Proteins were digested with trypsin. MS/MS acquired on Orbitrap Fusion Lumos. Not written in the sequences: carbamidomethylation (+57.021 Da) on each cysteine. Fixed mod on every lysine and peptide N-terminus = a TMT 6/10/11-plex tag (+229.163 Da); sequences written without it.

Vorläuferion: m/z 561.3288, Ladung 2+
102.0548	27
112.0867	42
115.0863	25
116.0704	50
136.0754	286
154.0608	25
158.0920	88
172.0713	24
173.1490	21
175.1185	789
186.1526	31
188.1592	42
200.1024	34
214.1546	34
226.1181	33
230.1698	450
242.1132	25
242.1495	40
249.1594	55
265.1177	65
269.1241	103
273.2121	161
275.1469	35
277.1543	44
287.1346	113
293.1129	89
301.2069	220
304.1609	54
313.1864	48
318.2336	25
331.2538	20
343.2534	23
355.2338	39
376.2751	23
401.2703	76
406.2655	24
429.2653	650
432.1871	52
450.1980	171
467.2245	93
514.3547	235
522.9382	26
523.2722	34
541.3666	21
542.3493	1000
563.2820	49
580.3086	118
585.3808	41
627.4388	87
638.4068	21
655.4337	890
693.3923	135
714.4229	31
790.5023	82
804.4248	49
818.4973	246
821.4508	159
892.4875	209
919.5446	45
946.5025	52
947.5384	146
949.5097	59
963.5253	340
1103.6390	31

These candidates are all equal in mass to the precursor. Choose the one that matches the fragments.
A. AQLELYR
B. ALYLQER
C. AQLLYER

Choose C, AQLLYER.

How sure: 0.99
Peak assignments: 175.1185 (y1); 304.1609 (y2); 467.2245 (y3); 580.3086 (y4); 693.3923 (y5); 821.4508 (y6); 301.2069 (b1); 429.2653 (b2); 542.3493 (b3); 655.4337 (b4); 818.4973 (b5); 947.5384 (b6); 158.0920 (y1-NH3); 287.1346 (y2-NH3); 450.1980 (y3-NH3); 563.2820 (y4-NH3); 804.4248 (y6-NH3); 638.4068 (b4-NH3); 273.2121 (a1); 401.2703 (a2); 514.3547 (a3); 627.4388 (a4); 790.5023 (a5); 919.5446 (a6); 214.1546 (internal QL-CO); 242.1495 (internal QL); 249.1594 (internal LY-CO); 265.1177 (internal YE-CO); 277.1543 (internal LY); 293.1129 (internal YE); 355.2338 (internal QLL); 102.0548 (E immonium); 112.0867 (R-NH3 immonium); 136.0754 (Y immonium); 230.1698 (cleaved tag)